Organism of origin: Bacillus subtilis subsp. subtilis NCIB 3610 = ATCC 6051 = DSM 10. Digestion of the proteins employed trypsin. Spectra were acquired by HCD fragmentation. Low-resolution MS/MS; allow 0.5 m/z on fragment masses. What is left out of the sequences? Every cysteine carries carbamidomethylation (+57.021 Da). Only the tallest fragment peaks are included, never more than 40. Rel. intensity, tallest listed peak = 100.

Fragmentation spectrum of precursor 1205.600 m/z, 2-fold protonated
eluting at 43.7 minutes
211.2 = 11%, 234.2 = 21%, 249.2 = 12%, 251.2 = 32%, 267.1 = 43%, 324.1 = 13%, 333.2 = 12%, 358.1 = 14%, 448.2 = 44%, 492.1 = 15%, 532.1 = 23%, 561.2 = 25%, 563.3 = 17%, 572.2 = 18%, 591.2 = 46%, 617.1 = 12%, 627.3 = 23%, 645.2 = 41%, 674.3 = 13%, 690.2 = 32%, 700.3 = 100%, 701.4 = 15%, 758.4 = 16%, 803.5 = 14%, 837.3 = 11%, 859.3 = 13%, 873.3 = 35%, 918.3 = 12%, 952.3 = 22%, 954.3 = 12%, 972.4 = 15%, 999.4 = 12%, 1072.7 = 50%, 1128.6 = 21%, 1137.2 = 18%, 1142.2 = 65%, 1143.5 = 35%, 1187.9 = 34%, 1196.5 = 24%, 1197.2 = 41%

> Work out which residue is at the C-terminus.
That is lysine (K).

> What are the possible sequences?
HEGPAVVFDSQDEALDGIINRK [90%]

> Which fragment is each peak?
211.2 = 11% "unassigned", 234.2 = 21% "unassigned", 249.2 = 12% "unassigned", 251.2 = 32% "unassigned", 267.1 = 43% "b2", 324.1 = 13% "b3", 333.2 = 12% "unassigned", 358.1 = 14% "unassigned", 448.2 = 44% "unassigned", 492.1 = 15% "b5", 532.1 = 23% "unassigned", 561.2 = 25% "unassigned", 563.3 = 17% "a6", 572.2 = 18% "unassigned", 591.2 = 46% "b6", 617.1 = 12% "unassigned", 627.3 = 23% "unassigned", 645.2 = 41% "unassigned", 674.3 = 13% "unassigned", 690.2 = 32% "b7", 700.3 = 100% "y6", 701.4 = 15% "y6 13C", 758.4 = 16% "unassigned", 803.5 = 14% "unassigned", 837.3 = 11% "b8", 859.3 = 13% "unassigned", 873.3 = 35% "unassigned", 918.3 = 12% "unassigned", 952.3 = 22% "b9", 954.3 = 12% "unassigned", 972.4 = 15% "unassigned", 999.4 = 12% "y9", 1072.7 = 50% "y20^2+", 1128.6 = 21% "y10", 1137.2 = 18% "y21^2+", 1142.2 = 65% "unassigned", 1143.5 = 35% "unassigned", 1187.9 = 34% "unassigned", 1196.5 = 24% "precursor-H2O^2+", 1197.2 = 41% "unassigned"